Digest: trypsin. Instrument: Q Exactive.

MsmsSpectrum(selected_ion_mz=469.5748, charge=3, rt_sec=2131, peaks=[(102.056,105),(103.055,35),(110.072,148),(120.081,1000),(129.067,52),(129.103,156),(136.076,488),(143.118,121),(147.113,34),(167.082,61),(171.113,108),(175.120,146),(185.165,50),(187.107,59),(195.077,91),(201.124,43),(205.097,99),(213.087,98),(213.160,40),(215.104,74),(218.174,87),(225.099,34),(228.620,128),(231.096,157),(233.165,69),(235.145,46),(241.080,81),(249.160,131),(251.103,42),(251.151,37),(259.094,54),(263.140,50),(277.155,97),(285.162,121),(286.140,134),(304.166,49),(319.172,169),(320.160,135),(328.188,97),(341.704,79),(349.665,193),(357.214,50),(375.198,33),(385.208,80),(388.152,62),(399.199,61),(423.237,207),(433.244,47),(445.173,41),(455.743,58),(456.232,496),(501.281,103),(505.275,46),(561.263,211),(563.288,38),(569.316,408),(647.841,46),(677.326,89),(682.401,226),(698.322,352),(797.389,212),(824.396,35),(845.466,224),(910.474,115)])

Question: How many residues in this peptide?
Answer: It has 12 residues.

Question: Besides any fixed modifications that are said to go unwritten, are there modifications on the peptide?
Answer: None to report.

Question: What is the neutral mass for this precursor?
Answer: Subtract 1.00728 from the m/z and multiply the result by 3: 1405.703 Da.

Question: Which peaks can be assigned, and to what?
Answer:
m/z 175.12: y1
m/z 319.17: y3
m/z 456.23: y4
m/z 228.62: y4 2+
m/z 569.32: y5
m/z 285.16: y5 2+
m/z 682.40: y6
m/z 341.70: y6 2+
m/z 845.47: y7
m/z 423.24: y7 2+
m/z 501.28: y9 2+
m/z 259.09: b2
m/z 241.08: b2-H2O
m/z 388.15: b3-H2O
m/z 445.17: b4-H2O
m/z 102.06: a1
m/z 231.10: a2
m/z 205.10: int FG
m/z 225.10: int HS
m/z 235.15: int VY-CO
m/z 249.16: int YL-CO
m/z 251.15: int IH
m/z 263.14: int VY
m/z 277.16: int YL
m/z 304.17: int FGV
m/z 320.16: int GVY
m/z 433.24: int GVYL
m/z 110.07: immonium H
m/z 120.08: immonium F
m/z 136.08: immonium Y

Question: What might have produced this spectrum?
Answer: EEFGVYLIHSGR
ID confidence: confident, 99%
Probable second peptide in the scan: LGLDVLVHGEAER (3+), giving b2 171.11, y3 375.20, y5 561.26, y6 698.32, y7 797.39, y8 910.47